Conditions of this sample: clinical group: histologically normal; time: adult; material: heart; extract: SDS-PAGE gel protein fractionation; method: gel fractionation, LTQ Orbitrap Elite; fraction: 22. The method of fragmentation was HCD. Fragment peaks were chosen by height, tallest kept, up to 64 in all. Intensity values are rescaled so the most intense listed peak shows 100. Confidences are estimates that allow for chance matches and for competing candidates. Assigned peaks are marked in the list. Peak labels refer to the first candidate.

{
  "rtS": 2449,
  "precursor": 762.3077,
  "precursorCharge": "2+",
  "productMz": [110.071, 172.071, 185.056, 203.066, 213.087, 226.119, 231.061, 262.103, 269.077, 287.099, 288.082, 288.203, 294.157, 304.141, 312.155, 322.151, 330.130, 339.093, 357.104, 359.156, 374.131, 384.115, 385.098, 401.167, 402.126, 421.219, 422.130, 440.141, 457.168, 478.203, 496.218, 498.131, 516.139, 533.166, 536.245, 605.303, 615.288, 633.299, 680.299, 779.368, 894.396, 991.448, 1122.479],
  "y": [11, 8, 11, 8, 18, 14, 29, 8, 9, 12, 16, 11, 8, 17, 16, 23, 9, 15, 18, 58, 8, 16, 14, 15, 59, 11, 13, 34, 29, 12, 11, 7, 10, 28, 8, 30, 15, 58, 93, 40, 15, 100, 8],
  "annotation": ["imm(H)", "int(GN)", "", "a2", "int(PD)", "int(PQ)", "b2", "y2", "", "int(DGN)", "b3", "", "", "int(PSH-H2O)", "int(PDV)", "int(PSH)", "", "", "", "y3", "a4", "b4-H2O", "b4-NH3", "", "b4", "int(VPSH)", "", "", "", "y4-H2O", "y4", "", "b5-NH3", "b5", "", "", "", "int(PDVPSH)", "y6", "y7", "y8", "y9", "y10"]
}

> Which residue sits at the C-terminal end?
It is aspartate (D).

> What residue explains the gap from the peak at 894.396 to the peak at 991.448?
Delta = 97.052; match: proline (P) (residue mass 97.053).

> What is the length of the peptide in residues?
Its length is 14 residues.

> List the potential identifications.
DDGNMPDVPSHPQD [99%]

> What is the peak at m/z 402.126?
m/z 402.126, ion b4, the first 4 residues (DDGN), charge 1+.